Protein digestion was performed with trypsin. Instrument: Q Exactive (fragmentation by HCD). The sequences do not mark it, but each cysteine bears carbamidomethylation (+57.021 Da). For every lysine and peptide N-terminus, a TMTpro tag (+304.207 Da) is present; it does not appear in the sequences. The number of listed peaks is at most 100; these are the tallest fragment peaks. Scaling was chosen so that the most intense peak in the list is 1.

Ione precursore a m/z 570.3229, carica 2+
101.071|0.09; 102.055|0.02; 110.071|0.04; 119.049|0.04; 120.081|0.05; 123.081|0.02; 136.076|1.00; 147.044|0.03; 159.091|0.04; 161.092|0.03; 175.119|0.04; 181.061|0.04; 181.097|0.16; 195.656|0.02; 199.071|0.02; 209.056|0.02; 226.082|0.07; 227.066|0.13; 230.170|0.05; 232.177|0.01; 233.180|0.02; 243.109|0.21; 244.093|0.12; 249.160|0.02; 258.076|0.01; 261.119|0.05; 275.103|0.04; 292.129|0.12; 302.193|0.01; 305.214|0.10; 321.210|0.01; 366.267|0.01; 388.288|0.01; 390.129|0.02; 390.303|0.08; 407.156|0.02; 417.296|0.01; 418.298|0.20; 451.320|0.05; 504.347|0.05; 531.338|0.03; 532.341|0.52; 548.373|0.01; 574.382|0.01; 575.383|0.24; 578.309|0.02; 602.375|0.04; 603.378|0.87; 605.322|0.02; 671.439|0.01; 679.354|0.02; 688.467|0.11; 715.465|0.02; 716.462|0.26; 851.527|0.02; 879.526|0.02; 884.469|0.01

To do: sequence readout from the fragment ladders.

A neutral mass of 1138.631 Da follows from the precursor at m/z 570.3229 with charge 2+.

Start at 1.007 (a proton) and follow the b series from the N-terminus:
b1 418.298: +417.291 = L/I with the terminal +304.21
b2 532.341: +114.043 = N
b3 603.378: +71.037 = A
b4 716.462: +113.084 = L/I
b5 879.526: +163.064 = Y
Taking water and the last b ion from MH+ leaves 242.10 = possibly N + Q (order not shown)

Reading, N- to C-terminus: LNALY<242.10> (unresolved stretches are given as masses). Leu and Ile weigh the same, so both are written L.

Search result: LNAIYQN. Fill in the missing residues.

242.10 Da is QN, whose residues add up to 242.102.
Its calculated mass is 1138.631 Da, and the precursor gives 1138.631.

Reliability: probable
Marked peaks: Imm-Y (136.076); b3 (603.378); b2 (532.341); b4 (716.462); a3 (575.383); y2-H2O (243.109); b1 (418.298); y2-NH3 (244.093); YQ internal (292.129); a4 (688.467); cleaved tag (305.214); Imm-Q (101.071); a1 (390.303); y2 (261.119); a2 (504.347); y3-NH3 (407.156); a5 (851.527); b5 (879.526)